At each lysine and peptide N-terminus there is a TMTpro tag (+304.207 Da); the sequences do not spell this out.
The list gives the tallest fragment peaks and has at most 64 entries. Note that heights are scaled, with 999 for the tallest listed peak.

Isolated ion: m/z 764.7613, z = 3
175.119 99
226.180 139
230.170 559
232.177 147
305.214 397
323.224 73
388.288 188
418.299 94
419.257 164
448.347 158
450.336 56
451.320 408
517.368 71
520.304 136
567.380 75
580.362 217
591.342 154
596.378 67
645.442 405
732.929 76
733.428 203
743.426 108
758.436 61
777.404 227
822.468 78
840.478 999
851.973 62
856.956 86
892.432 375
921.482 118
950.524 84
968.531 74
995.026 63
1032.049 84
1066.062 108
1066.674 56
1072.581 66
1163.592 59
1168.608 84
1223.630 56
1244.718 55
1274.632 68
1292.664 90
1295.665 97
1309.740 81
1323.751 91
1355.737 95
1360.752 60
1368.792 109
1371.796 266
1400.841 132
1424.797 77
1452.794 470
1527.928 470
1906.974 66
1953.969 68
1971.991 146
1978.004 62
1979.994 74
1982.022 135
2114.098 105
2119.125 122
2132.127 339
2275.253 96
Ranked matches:
- NTAADDKQPYEK: 0.99
Mods: only the fixed ones | Calculated monoisotopic mass: 2291.2579 Da | Precursor error: +1.8 ppm | Matched intensity: 43% | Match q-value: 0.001 | Protein: High mobility group protein B1 (Hmgb1, P63158) | Protein positions: 135-146 | Protein's organism: Mus musculus
Identified fragments: tag ion at 305.21 | b1 at 419.26 | y1 at 451.32 | b2 at 520.30 | y2 at 580.36 | b3 at 591.34 | y3 at 743.43 | y7++ at 758.44 | b5 at 777.40 | y4-H2O at 822.47 | y4 at 840.48 | b10++ at 856.96 | b6 at 892.43 | b11++ at 921.48 | y5-H2O at 950.52 | y5 at 968.53 | y6 at 1400.84 | a8 at 1424.80 | b8 at 1452.79

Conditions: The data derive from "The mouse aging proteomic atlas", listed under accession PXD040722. Source organism: Mus musculus. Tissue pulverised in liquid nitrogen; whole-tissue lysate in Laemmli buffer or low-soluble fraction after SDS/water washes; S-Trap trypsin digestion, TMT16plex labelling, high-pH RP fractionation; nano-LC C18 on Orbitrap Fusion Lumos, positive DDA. Sample details: strain: C57BL/6J; genotype: wild type; mixed in run: ages 6, 15, 24 and 30 months. Digestion enzyme: trypsin. Recorded on Orbitrap Fusion Lumos.